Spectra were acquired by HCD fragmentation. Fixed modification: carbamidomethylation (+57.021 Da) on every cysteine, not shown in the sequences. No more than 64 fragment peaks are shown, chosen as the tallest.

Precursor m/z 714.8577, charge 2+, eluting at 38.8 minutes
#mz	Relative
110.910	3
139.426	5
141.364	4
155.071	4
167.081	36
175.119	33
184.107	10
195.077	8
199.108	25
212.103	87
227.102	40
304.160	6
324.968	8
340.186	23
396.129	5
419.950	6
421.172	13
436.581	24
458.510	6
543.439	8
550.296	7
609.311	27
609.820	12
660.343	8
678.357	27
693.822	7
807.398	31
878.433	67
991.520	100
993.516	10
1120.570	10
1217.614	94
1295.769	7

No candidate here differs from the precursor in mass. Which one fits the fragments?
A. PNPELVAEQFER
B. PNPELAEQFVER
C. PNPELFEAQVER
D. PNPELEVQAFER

The answer is PNPELAEQFVER, option B. Totals of matched b and y ions: 8 for A, 11 for B, 8 for C and 8 for D.

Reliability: 99%
Ions assigned:
y8	991.52
y10	1217.61
b2	212.10
y7	878.43
int PE	227.10
y1	175.12
y6	807.40
y5	678.36
y10++	609.31
int PE-CO	199.11
int PEL	340.19
b4-NH3	421.17
a2	184.11
y9	1120.57
b2-NH3	195.08
y5-H2O	660.34
y4	550.30
y2	304.16